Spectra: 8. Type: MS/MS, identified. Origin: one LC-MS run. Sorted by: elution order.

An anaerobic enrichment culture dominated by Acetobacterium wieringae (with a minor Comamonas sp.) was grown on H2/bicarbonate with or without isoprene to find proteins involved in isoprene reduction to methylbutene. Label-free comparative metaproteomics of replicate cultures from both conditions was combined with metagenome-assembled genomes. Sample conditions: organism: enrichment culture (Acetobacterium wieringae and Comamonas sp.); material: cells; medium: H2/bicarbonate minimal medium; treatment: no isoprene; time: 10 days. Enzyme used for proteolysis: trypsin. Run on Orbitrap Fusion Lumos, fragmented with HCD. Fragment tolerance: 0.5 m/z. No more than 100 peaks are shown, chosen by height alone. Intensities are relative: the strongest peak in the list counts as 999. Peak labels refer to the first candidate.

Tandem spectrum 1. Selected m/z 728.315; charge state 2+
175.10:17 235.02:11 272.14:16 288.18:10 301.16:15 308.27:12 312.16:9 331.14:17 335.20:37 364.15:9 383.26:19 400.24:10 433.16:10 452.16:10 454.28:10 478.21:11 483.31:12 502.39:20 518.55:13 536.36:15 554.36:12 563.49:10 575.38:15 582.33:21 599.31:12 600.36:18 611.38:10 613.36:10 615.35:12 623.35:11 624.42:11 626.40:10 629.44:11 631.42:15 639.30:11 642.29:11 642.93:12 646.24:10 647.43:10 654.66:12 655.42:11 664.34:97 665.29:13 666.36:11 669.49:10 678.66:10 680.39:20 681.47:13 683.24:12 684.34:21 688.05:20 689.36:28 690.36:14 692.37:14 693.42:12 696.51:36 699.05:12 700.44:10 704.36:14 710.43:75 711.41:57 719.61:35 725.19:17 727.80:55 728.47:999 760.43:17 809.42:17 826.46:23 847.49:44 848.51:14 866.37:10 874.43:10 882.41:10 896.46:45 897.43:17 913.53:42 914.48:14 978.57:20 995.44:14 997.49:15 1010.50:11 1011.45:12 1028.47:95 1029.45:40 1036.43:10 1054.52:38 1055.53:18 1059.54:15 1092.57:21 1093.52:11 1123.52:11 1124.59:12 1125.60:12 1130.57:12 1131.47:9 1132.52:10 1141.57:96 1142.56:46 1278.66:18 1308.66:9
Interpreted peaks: 847.49 -> y7, 719.61 -> precursor-H2O^2+, 1092.57 -> y9, 978.57 -> y8, 502.39 -> y4, 175.10 -> y1, 760.43 -> y6, 631.42 -> y5, 848.51 -> y7 iso1, 1093.52 -> y9 iso1, 235.02 -> b2, 478.21 -> b4, 611.38 -> y10^2+, 613.36 -> y5-H2O, 364.15 -> b3, 1308.66 -> y11
Candidates:
1. M[Oxidation]SENMSEEAQKR (0.90)
Molecular formula: C55H94N18O24S2; Residues the ladder does not order: A9-K11

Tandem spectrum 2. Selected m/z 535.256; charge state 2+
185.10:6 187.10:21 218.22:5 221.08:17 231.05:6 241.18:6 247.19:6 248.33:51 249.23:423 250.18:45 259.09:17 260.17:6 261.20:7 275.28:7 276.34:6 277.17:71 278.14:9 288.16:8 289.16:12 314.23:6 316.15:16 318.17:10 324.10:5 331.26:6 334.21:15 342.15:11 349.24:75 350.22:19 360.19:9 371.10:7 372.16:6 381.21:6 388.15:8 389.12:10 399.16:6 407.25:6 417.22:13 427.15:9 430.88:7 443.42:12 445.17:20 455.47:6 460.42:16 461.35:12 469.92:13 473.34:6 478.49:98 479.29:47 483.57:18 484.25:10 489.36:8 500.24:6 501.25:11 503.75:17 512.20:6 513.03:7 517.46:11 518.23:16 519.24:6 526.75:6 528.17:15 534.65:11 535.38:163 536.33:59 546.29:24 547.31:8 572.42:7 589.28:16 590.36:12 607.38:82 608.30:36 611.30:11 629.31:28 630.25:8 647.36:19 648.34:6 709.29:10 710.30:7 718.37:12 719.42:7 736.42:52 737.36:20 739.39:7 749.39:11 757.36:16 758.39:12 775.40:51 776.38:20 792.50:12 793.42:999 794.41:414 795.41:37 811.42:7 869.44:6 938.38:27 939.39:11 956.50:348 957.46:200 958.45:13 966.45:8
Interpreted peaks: 793.42 -> y7, 249.23 -> a2, 794.41 -> y7 iso1, 956.50 -> y8, 957.46 -> y8 iso1, 478.49 -> y4 or y8^2+, 607.38 -> y5, 349.24 -> y3, 277.17 -> b2, 736.42 -> y6, 775.40 -> y7-H2O, 248.33 -> y2, 608.30 -> y5 iso1, 938.38 -> y8-H2O, 737.36 -> y6 iso1, 776.38 -> y7-H2O iso1, 350.22 -> y3 iso1, 939.39 -> y8-H2O iso1
Candidates:
1. LYGEEETTK (0.99)
Molecular formula: C46H72N10O19; Residues the ladder does not order: T8-K9

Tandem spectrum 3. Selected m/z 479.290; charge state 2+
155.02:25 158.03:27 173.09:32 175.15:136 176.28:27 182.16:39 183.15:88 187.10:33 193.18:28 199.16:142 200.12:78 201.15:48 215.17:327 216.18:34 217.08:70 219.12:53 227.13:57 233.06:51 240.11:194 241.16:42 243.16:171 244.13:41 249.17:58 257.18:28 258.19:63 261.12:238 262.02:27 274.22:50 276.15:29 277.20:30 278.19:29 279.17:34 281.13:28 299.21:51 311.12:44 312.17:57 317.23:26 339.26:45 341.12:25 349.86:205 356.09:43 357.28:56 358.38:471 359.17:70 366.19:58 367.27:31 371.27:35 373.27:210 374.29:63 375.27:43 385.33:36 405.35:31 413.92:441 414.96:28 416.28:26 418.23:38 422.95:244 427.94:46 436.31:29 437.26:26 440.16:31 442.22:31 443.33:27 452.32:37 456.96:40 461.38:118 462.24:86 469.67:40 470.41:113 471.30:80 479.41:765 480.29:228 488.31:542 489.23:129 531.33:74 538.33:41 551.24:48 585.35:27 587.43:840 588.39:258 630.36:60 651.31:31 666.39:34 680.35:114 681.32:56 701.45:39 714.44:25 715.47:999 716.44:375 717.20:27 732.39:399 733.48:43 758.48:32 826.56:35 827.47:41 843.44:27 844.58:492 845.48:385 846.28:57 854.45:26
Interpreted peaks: 715.47 -> y6, 587.43 -> y5, 488.31 -> y4, 844.58 -> y7, 358.38 -> y6^2+, 716.44 -> y6 iso1, 215.17 -> a2, 588.39 -> y5 iso1, 422.95 -> y7^2+, 373.27 -> y3, 243.16 -> b2, 175.15 -> y1, 489.23 -> y4 iso1, 374.29 -> y3 iso1, 274.22 -> y2, 827.47 -> y7-NH3, 452.32 -> b4-H2O, 371.27 -> b3, 666.39 -> b6-H2O, 257.18 -> y2-NH3, 585.35 -> b5
Candidates:
1. IEKVDVVR (0.99)
Molecular formula: C42H76N12O13; Residues the ladder does not order: none

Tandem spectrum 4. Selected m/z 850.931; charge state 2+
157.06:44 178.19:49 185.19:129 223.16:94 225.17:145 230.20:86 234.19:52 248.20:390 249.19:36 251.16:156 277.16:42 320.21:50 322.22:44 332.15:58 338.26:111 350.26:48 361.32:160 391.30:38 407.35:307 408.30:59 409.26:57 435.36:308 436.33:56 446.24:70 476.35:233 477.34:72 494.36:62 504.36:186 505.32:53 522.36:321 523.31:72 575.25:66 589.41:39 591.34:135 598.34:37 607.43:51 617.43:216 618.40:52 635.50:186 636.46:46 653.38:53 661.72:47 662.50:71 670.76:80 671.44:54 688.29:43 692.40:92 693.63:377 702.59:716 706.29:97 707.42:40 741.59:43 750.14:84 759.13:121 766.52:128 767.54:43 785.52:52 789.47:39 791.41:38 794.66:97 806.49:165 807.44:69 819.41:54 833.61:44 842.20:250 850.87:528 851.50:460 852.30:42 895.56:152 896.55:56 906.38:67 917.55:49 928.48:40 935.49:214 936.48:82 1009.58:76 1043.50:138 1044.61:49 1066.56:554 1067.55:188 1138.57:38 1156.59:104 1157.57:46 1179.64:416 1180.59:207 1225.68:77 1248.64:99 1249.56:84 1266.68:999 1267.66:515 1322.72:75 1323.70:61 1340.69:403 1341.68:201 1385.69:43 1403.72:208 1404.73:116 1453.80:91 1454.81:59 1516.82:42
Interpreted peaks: 1266.68 -> y11, 702.59 -> y12^2+, 1066.56 -> y9, 1267.66 -> y11 iso1, 1179.64 -> y10, 1340.69 -> b12, 248.20 -> y2, 693.63 -> y12-H2O^2+, 522.36 -> b5, 435.36 -> b4, 407.35 -> a4, 842.20 -> precursor-H2O^2+, 476.35 -> y4, 617.43 -> b6-H2O, 935.49 -> y8, 1403.72 -> y12, 1180.59 -> y10 iso1, 1341.68 -> b12 iso1, 1067.55 -> y9 iso1, 635.50 -> b6, 504.36 -> b5-H2O, 806.49 -> y7, 361.32 -> y3, 895.56 -> b8, 591.34 -> y5, 185.19 -> b2, 766.52 -> b7, 759.13 -> y13^2+, 1404.73 -> y12 iso1, 1248.64 -> y11-H2O, 794.66 -> y14^2+, 692.40 -> y6, 1453.80 -> b13, 230.20 -> y2-H2O, 750.14 -> y13-H2O^2+, 1249.56 -> y11-H2O iso1, 936.48 -> y8 iso1, 1225.68 -> b11, 1009.58 -> b9, 1322.72 -> b12-H2O, 477.34 -> y4 iso1, 523.31 -> b5 iso1, 807.44 -> y7 iso1, 494.36 -> a5, 1454.81 -> b13 iso1, 896.55 -> b8 iso1, 436.33 -> b4 iso1, 505.32 -> b5-H2O iso1, 607.43 -> a6, 917.55 -> y8-H2O, 636.46 -> b6 iso1, 1385.69 -> y12-H2O, 767.54 -> b7 iso1, 1516.82 -> y13, 789.47 -> y7-NH3
Candidates:
1. LALHSIMENTDDITK (0.99)
Molecular formula: C72H121N19O26S; Residues the ladder does not order: T14-K15

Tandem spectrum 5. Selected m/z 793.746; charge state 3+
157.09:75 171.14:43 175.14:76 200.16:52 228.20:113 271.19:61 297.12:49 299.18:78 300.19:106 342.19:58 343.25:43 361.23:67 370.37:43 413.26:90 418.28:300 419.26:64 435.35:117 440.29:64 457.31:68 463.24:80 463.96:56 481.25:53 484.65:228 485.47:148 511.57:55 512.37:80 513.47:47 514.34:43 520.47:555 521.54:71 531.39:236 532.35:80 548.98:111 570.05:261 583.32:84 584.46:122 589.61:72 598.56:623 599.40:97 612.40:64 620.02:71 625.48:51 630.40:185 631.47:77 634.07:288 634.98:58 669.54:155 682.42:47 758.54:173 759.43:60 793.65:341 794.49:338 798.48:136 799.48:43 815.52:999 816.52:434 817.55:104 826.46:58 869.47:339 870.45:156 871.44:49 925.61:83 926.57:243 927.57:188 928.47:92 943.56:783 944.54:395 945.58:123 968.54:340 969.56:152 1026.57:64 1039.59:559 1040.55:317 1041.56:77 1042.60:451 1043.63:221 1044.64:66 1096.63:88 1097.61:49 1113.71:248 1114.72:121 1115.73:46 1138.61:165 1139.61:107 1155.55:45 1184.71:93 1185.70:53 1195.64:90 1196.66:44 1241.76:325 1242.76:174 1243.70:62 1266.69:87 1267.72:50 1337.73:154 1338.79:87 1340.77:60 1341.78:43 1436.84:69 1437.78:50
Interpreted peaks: 815.52 -> y8, 943.56 -> y9, 598.56 -> b12^2+, 1039.59 -> b10, 520.47 -> b10^2+, 1042.60 -> y10, 816.52 -> y8 iso1, 944.54 -> y9 iso1, 968.54 -> b9, 869.47 -> b8, 1241.76 -> y13, 1040.55 -> b10 iso1, 418.28 -> y4, 634.07 -> b13^2+, 570.05 -> b11^2+, 1113.71 -> y11, 926.57 -> y9-NH3, 531.39 -> y5, 1043.63 -> y10 iso1, 630.40 -> y6, 1242.76 -> y13 iso1, 758.54 -> y7, 1138.61 -> b11, 870.45 -> b8 iso1, 669.54 -> b14^2+, 1337.73 -> b14, 969.56 -> b9 iso1, 798.48 -> b7, 1114.72 -> y11 iso1, 435.35 -> b8^2+, 1139.61 -> b11 iso1, 1184.71 -> y12, 1195.64 -> b12, 1096.63 -> y11-NH3, 1338.79 -> b14 iso1, 1266.69 -> b13, 532.35 -> y5 iso1, 631.47 -> y6 iso1, 175.14 -> y1, 1436.84 -> b15, 457.31 -> b4, 361.23 -> y3, 440.29 -> b4-NH3, 419.26 -> y4 iso1, 759.43 -> y7 iso1, 1340.77 -> y14, 1185.70 -> y12 iso1, 1437.78 -> b15 iso1, 1267.72 -> b13 iso1, 1097.61 -> y11-NH3 iso1, 1196.66 -> b12 iso1, 1341.78 -> y14 iso1, 799.48 -> b7 iso1
Candidates:
1. KDVNPDEAVAVGAAVQGQVLGGER (0.99)
Molecular formula: C100H167N31O36; Residues the ladder does not order: K1-N4, P5-E7, G22-E23

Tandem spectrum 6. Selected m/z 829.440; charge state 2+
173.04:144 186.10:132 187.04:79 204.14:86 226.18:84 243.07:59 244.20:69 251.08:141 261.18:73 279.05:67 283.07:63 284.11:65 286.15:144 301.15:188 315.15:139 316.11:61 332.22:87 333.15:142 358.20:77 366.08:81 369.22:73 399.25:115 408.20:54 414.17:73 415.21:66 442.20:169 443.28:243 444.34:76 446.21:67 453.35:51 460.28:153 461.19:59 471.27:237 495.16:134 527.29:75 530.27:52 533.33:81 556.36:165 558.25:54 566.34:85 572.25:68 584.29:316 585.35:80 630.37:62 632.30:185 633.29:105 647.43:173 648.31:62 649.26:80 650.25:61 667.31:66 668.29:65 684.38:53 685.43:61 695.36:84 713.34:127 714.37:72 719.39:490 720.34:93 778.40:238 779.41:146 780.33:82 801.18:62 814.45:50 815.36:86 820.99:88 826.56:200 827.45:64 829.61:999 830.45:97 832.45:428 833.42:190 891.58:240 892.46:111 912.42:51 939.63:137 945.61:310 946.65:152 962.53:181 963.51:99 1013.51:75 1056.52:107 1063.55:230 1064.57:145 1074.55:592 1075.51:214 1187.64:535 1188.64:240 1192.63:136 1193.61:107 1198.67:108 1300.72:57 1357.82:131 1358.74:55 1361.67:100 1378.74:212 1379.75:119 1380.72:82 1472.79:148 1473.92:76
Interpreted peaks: 1074.55 -> y10, 1187.64 -> y11, 719.39 -> y7, 832.45 -> y8, 584.29 -> b6, 945.61 -> y9, 443.28 -> a5 or y4-NH3, 1188.64 -> y11 iso1, 471.27 -> b5, 1075.51 -> y10 iso1, 826.56 -> b8, 833.42 -> y8 iso1, 301.15 -> b3, 632.30 -> y6, 442.20 -> y4-H2O, 556.36 -> a6, 460.28 -> y4, 946.65 -> y9 iso1, 1472.79 -> y14, 315.15 -> y3-NH3, 939.63 -> b9, 186.10 -> b2, 1357.82 -> y13, 713.34 -> b7, 1198.67 -> b12, 1056.52 -> y10-H2O, 720.34 -> y7 iso1, 332.22 -> y3, 815.36 -> y8-NH3, 566.34 -> b6-H2O, 695.36 -> b7-H2O, 585.35 -> b6 iso1, 358.20 -> b4, 1473.92 -> y14 iso1, 261.18 -> y2, 714.37 -> b7 iso1, 284.11 -> b3-NH3, 827.45 -> b8 iso1, 283.07 -> b3-H2O, 801.18 -> y15^2+, 685.43 -> a7, 461.19 -> y4 iso1, 1300.72 -> y12, 1358.74 -> y13 iso1, 558.25 -> y5-NH3, 453.35 -> b5-H2O, 814.45 -> y8-H2O
Candidates:
1. GKDGLIEILSGDQANK (0.99)
Molecular formula: C70H120N20O26; Residues the ladder does not order: G11-D12, N15-K16

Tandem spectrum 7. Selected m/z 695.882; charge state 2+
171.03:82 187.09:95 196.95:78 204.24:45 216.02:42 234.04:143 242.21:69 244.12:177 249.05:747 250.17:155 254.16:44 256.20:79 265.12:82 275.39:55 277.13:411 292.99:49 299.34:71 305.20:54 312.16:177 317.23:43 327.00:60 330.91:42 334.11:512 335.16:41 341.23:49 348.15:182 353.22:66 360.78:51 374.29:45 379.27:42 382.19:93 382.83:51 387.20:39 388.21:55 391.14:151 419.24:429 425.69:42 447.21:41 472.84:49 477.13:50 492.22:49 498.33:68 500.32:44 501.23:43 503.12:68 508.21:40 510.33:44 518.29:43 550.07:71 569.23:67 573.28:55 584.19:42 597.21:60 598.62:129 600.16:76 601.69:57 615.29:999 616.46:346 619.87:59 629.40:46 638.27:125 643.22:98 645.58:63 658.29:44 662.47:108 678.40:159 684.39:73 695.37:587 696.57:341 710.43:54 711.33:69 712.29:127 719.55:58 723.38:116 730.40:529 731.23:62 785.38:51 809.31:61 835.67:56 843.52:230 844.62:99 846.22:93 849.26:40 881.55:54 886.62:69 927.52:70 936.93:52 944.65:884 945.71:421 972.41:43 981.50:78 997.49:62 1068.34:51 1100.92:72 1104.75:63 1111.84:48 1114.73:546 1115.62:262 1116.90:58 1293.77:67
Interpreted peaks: 615.29 -> y6, 944.65 -> y9, 249.05 -> a2, 1114.73 -> y11, 730.40 -> y7, 334.11 -> b3, 419.24 -> y4, 945.71 -> y9 iso1, 277.13 -> b2, 616.46 -> y6 iso1, 1115.62 -> y11 iso1, 843.52 -> y8, 348.15 -> y3, 234.04 -> y2, 712.29 -> y7-H2O, 844.62 -> y8 iso1, 643.22 -> b6-H2O, 927.52 -> y9-NH3, 731.23 -> y7 iso1, 500.32 -> y5-H2O, 972.41 -> b9, 518.29 -> y5, 447.21 -> b4
Candidates:
1. YLGITIDPVANSK (0.99)
Molecular formula: C63H103N15O20; Residues the ladder does not order: Y1-L2, S12-K13

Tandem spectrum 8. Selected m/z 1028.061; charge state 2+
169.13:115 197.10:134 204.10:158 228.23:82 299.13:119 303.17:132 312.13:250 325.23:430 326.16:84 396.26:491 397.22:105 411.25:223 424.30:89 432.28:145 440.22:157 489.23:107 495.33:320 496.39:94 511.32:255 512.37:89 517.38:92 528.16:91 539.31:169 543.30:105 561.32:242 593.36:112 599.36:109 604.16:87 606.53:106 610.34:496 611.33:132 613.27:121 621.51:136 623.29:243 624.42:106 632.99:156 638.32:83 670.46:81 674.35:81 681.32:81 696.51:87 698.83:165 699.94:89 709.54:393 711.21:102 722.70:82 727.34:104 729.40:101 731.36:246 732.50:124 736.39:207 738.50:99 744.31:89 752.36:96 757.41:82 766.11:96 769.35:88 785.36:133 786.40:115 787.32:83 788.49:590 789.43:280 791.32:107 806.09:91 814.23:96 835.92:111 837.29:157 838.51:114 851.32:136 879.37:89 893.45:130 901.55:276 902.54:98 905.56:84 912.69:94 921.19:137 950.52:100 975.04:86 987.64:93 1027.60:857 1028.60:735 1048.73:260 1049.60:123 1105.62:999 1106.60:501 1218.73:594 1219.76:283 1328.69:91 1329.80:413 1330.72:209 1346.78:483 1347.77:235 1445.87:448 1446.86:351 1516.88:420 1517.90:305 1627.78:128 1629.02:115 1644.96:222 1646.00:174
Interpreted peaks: 1105.62 -> y11, 1218.73 -> y12, 788.49 -> y8, 1106.60 -> y11 iso1, 610.34 -> b6, 1346.78 -> y13, 1445.87 -> y14, 1516.88 -> y15, 1329.80 -> y13-NH3, 709.54 -> b7, 1446.86 -> y14 iso1, 1517.90 -> y15 iso1, 1219.76 -> y12 iso1, 789.43 -> y8 iso1, 901.55 -> y9, 1048.73 -> y10, 511.32 -> a5, 312.13 -> b3, 731.36 -> y7, 561.32 -> y5, 1347.77 -> y13 iso1, 411.25 -> b4, 1644.96 -> y16, 1330.72 -> y13-NH3 iso1, 1646.00 -> y16 iso1, 539.31 -> b5, 204.10 -> y2, 432.28 -> y4, 921.19 -> y18^2+, 197.10 -> b2-H2O, 611.33 -> b6 iso1, 303.17 -> y3, 732.50 -> y7 iso1, 1049.60 -> y10 iso1, 593.36 -> b6-NH3, 543.30 -> y5-H2O, 950.52 -> b9, 902.54 -> y9 iso1, 674.35 -> y6
Candidates:
1. VDPVQAVQLGFIGGIEEVGK (0.99)
Molecular formula: C93H151N23O29; Residues the ladder does not order: V1-D2, G19-K20